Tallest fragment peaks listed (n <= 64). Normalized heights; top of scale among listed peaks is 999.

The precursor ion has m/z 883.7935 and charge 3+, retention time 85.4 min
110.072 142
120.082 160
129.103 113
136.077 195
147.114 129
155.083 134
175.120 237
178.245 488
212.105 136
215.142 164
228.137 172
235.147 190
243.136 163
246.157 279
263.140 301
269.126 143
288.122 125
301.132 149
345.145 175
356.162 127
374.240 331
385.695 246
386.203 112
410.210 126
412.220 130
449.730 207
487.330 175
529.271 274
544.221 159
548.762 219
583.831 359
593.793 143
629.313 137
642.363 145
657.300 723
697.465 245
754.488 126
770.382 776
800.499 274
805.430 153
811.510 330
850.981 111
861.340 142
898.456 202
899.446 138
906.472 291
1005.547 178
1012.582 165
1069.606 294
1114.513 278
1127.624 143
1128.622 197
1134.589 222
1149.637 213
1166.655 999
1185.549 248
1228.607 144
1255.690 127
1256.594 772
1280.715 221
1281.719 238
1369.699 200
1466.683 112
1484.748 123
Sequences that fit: {"HYENLLQTDAAINPGNSGGPLLNLK": "99%"}
Calculated mass: 2648.3558 Da; Explained intensity: 65%; Bond coverage: 18 of 24; Observed mass: 2648.359 Da; Order not shown by the fragments: H1-Y2, E3-N4, T8-D9, N16-S17, P20-L21, N23-L24
Assigned peaks: imm. H = 110.072, y1-H2O = 129.103, imm. Y = 136.077, y1 = 147.114, PG internal = 155.083, NP internal = 212.105, NL internal = 228.137, NPG internal = 269.126, TDA internal = 288.122, b2 = 301.132, QTD internal = 345.145, PGNS internal = 356.162, y3 = 374.240, b6++ = 385.695, b7++ = 449.730, y4 = 487.330, b4 = 544.221, b9-H2O++ = 548.762, y12++ = 583.831, b5 = 657.300, y6 = 697.465, y7 = 754.488, b6 = 770.382, y8 = 811.510, b7 = 898.456, y10 = 1012.582, y11 = 1069.606, b9 = 1114.513, y12-NH3 = 1149.637, y12 = 1166.655, b10 = 1185.549, a11 = 1228.607, b11 = 1256.594, y13 = 1280.715, y13 M+1 = 1281.719, b12 = 1369.699, b13-NH3 = 1466.683
Likely co-fragmented peptide: LEADGFEVTYLPADAR (2+, m/z 883.94): y1 = 175.120, b2 = 243.136, y2 = 246.157, y6 = 642.363, y7 = 805.430, y8 = 906.472, y9 = 1005.547, y10 = 1134.589

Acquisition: Sample organism: Moorella thermoacetica ATCC 39073. Recorded for this sample: strain: ATCC 39073. Proteins were digested with trypsin. These are HCD spectra acquired on Orbitrap Fusion Lumos.